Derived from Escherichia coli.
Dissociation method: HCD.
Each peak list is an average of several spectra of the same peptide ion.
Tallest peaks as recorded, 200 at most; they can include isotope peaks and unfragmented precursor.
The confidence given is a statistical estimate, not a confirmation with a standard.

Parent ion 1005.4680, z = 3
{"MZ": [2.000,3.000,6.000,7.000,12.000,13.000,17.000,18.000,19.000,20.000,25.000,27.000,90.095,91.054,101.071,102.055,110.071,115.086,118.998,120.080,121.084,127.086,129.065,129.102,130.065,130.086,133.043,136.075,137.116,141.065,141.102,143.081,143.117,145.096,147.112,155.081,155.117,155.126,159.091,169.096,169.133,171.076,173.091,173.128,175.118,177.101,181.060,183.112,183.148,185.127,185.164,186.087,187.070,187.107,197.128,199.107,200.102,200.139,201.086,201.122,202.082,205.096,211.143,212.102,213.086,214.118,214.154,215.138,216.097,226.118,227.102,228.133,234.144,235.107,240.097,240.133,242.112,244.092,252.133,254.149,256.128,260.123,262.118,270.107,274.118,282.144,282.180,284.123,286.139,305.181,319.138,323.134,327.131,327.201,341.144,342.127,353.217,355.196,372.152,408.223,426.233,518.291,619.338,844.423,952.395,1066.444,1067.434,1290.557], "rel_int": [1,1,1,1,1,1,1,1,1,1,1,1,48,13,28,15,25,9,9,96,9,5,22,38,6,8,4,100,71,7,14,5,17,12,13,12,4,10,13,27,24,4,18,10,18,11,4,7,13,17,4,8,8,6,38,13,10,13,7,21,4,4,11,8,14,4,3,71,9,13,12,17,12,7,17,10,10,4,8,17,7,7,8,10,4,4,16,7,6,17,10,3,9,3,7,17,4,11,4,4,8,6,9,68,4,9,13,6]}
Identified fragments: 147.11 (y1) | 234.14 (y2) | 305.18 (y3) | 518.29 (y5) | 619.34 (y6) | 952.40 (y9) | 1067.43 (y10) | 173.09 (b2) | 260.12 (b3) | 129.10 (y1-H2O) | 130.09 (y1-NH3) | 1290.56 (y12-H2O) | 155.08 (b2-H2O) | 242.11 (b3-H2O) | 355.20 (b4-H2O) | 426.23 (b5-H2O) | 145.10 (a2) | 101.07 (imm. Q) | 102.06 (imm. E) | 120.08 (imm. F) | 121.08 (imm. F isotope)
Best match: TASLAQEGATSSAVGFN[Deamidated]IQLN[Deamidated]DCDTNVASK [very likely]
Molecular formula: C124H200N34O51S
Intensity explained: 25%
Bonds covered: 9 of 29
Source protein: Type-1 fimbrial protein, A chain (fimA, P04128)
Residues: 62-91
Residues the ladder does not order: T1-A2, L4-L20, D22-D24, N26-V27